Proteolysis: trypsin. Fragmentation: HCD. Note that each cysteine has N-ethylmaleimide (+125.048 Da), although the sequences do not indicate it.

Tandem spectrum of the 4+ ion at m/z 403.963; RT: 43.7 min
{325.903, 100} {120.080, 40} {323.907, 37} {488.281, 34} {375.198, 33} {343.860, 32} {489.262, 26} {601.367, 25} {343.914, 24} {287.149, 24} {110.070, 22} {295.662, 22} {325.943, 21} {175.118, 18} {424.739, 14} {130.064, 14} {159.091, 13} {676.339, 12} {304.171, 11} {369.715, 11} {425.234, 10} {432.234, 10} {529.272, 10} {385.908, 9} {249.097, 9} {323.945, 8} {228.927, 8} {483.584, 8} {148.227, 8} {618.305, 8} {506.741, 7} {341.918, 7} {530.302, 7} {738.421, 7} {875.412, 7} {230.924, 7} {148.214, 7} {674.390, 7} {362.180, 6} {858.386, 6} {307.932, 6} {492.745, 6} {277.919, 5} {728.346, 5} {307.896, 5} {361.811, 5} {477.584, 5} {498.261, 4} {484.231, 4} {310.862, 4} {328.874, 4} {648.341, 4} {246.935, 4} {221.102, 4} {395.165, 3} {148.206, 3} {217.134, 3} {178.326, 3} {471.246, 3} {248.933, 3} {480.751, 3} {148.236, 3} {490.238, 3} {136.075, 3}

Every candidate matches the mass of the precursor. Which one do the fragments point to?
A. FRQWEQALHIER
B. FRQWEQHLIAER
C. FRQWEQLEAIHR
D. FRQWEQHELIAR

Which one? B, FRQWEQHLIAER.

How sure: very strong, 99%
Peak labels:
175.12	y1 +R
375.20	y3 +AE
488.28	y4 +I
601.37	y5 +L
738.42	y6 +H
369.72	y6^2+
498.26	y8^2+ +EQ
489.26	y11^3+ +RQW
304.17	b2 +FR
432.23	b3 +Q
618.31	b4 +W
875.41	b6 +EQ
506.74	b7^2+ +H
424.74	y7-18^2+
425.23	y7-17^2+
287.15	b2-17
858.39	b6-17
395.17	internal-EQH
471.25	internal-RQW
110.07	immonium H
120.08	immonium F
159.09	immonium W